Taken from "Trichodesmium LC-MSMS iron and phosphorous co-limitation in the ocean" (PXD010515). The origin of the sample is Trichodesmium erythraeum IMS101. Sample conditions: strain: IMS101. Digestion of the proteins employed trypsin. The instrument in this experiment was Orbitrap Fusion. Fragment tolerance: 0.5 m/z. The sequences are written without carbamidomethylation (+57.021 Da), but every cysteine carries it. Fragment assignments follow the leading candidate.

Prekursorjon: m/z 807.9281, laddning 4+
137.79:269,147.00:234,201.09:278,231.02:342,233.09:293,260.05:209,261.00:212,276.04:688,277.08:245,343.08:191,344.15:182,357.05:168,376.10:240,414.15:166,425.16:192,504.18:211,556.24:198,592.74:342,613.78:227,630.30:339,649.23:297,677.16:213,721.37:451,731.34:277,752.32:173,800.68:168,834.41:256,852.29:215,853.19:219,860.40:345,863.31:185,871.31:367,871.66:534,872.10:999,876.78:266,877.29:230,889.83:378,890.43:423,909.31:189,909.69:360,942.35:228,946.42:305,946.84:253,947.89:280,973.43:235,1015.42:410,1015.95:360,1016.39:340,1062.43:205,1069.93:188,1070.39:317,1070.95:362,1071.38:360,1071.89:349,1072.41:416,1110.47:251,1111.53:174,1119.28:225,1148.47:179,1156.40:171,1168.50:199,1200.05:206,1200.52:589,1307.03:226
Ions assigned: y1 +K at 147.00, y2 +L at 260.05, y6 at 630.30, y8 +ET at 860.40, y9 +I at 973.43, y10 +H at 1110.47, y16^2+ at 889.83, y17^2+ +I at 946.42, y18^2+ +H at 1015.42, y18^3+ at 677.16, y19^2+ +L at 1071.38, y21^2+ +GL at 1156.40, y22^2+ +S at 1200.05, y22^3+ at 800.68, y25^2+ +GGV at 1307.03, y25^3+ at 871.66, y26^3+ +I at 909.31, b3 +GAF at 276.04, b5 +ID at 504.18, b17^2+ at 834.41, y7 or b8 at 731.34, y10 13C at 1111.53
Candidate sequences:
1. GAFIDIGGVSGLLHISEISHDHIETPSSVLK [0.99]
Modified residues: none | Mass error: +0.2 ppm | Cleavages seen: 16 of 30 | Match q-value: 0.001 | Cleavage: one end was not made by the enzyme | Order not fixed by the main ion series: G1-F3, I4-D5, G7-V9, G11-L12, S16-E17, I18-D21, E24-T25, P26-V29